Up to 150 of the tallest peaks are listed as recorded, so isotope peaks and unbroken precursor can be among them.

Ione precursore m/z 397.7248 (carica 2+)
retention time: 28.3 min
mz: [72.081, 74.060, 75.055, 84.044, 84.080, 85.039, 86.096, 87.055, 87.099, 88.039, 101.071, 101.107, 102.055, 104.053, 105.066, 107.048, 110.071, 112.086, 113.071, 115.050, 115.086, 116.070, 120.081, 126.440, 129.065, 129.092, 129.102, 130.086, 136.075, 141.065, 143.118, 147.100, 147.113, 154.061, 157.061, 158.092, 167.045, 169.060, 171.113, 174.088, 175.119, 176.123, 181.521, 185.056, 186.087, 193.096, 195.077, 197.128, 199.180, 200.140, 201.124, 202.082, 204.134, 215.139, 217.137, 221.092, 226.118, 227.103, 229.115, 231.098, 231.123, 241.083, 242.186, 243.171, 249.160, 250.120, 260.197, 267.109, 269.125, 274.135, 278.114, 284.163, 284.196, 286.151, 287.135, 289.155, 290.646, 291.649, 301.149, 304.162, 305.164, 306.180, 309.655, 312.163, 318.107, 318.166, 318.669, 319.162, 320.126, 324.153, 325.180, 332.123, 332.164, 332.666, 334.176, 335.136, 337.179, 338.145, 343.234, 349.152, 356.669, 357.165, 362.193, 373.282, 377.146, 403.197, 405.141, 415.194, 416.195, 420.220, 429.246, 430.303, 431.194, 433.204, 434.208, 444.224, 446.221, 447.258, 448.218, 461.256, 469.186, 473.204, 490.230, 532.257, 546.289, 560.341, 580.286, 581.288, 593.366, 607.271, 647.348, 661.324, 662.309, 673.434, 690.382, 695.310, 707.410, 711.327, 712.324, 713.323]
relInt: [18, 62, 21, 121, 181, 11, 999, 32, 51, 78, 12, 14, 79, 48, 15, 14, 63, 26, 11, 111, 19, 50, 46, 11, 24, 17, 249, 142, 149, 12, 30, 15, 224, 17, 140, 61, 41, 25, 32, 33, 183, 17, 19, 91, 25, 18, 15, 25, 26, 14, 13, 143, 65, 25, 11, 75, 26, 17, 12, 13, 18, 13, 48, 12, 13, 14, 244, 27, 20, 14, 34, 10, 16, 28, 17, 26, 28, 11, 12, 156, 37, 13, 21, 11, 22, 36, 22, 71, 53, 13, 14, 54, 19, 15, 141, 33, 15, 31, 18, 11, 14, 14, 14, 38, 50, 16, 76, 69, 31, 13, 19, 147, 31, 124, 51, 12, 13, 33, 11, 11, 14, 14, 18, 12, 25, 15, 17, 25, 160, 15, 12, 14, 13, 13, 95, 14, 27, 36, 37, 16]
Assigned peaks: 84.080 = imm K-NH3 | 86.096 = imm L/I | 87.055 = imm N | 87.099 = imm L/I iso1 | 101.107 = imm K | 129.102 = y1-H2O | 130.086 = y1-NH3 | 136.075 = imm Y | 143.118 = GI-CO internal | 147.113 = y1 | 171.113 = GI internal | 174.088 = a2 | 185.056 = b2-NH3 | 193.096 = YG-CO internal | 202.082 = b2 | 221.092 = YG internal | 242.186 = y2-H2O | 243.171 = y2-NH3 | 250.120 = NY-CO internal | 260.197 = y2 | 278.114 = NY internal | 284.196 = GIL internal | 334.176 = YGI internal | 335.136 = NYG internal | 373.282 = y3 | 405.141 = b4-NH3 | 430.303 = y4 | 447.258 = YGIL internal | 448.218 = NYGI internal | 593.366 = y5 | 690.382 = y6-NH3 | 707.410 = y6
Possible sequences:
* SNYGILK | 99%
Theoretical neutral mass: 793.4334 Da; Error: +2.1 ppm; Bonds covered: 6 of 6; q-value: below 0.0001; Measured neutral mass: 793.435 Da; Stretches of unproven order: none

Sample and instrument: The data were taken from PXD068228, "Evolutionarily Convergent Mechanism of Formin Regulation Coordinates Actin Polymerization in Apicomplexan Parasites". Organism(s): Toxoplasma gondii ME49. Proteins were digested with trypsin. Recorded on Orbitrap Eclipse.